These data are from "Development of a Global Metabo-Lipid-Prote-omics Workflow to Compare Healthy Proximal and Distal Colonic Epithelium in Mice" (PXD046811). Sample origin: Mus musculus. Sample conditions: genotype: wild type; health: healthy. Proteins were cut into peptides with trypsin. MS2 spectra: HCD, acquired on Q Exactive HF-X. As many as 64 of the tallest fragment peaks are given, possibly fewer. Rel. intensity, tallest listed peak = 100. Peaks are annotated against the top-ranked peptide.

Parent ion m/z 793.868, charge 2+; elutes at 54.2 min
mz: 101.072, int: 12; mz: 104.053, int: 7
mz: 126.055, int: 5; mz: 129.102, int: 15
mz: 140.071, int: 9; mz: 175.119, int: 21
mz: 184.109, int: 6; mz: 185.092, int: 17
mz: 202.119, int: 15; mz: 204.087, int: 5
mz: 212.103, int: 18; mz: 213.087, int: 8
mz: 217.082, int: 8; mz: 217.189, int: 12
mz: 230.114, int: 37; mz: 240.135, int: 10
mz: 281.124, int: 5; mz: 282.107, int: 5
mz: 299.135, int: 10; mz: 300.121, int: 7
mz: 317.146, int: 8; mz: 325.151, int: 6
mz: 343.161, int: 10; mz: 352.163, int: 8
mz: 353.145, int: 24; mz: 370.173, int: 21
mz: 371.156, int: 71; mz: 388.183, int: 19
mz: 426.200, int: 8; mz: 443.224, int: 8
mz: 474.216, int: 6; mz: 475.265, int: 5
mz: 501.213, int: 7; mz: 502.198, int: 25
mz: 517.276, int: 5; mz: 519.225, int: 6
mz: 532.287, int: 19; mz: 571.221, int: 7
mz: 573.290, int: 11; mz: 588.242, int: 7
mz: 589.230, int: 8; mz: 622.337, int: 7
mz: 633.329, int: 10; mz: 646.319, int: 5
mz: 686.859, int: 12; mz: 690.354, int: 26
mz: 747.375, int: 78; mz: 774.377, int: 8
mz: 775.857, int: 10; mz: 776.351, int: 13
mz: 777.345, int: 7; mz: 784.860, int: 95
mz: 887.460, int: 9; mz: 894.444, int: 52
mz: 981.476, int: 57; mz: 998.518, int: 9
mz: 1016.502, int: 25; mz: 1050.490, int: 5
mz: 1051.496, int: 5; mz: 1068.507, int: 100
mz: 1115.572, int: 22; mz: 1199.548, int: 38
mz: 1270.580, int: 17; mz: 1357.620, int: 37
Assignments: 175.12 = y1 +R, 475.27 = y5, 532.29 = y6 +G, 633.33 = y7 +T, 690.35 = y8 +G, 747.38 = y9 +G, 894.44 = y10 +F, 981.48 = y11 +S, 1068.51 = y12 +S, 1199.55 = y13 +M, 1270.58 = y14 +A, 1357.62 = y15 +S, 230.11 = b2 +QT, 317.15 = b3 +S, 388.18 = b4 +A, 519.23 = b5 +M, 1050.49 = y12-18, 212.10 = b2-18, 213.09 = b2-17, 299.14 = b3-18, 300.12 = b3-17, 370.17 = b4-18, 371.16 = b4-17, 501.21 = b5-18, 502.20 = b5-17, 588.24 = b6-18, 589.23 = b6-17, 101.07 = a1, 202.12 = a2, 784.86 = precursor-18^2+, 104.05 = imm. M, 1051.50 = y12-18 iso1
Proposed peptides:
1. QTSAMSSFGGTGGGSVR	99%
Mods: none
Formula: C63H103N21O25S
Explained intensity: 73%
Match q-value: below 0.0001
Organism: Mus musculus
Measured neutral mass: 1585.721 Da